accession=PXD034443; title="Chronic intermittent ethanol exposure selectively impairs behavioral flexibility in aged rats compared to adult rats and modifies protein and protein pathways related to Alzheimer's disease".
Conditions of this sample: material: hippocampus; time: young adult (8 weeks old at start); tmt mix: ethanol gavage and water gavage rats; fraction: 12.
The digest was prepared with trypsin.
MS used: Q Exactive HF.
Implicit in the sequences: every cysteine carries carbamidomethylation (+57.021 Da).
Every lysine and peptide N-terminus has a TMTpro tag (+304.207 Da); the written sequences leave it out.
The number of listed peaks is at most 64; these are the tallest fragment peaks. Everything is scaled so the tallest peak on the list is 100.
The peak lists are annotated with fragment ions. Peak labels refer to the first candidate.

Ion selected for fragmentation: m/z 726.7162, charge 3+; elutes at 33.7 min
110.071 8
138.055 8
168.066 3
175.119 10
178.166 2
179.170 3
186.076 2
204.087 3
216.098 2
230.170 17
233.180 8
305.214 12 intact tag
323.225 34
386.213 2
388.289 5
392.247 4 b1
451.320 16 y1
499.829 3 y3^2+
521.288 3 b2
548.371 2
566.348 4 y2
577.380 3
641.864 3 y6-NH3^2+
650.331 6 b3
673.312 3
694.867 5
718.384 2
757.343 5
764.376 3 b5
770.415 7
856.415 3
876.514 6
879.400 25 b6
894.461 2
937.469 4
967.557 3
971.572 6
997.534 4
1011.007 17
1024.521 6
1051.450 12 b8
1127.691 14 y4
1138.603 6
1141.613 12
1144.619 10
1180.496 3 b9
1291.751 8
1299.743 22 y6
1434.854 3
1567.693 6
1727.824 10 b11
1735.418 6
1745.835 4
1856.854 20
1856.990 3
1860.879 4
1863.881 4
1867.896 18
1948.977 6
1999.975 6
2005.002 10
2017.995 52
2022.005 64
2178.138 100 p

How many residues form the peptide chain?
It has 12 residues.

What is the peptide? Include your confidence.
SEEGGDGDEKDK - 99%

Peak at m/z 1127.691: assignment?
At m/z 1127.691 the ion is y4, which denotes the last 4 residues (EKDK), charge 1+.

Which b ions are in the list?
b1, b2, b3, b5, b6, b8, b9 and b11.

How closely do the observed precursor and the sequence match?
By calculation the m/z is 726.7163, which means an error of -0.1 ppm.

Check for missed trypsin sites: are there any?
1, after K10.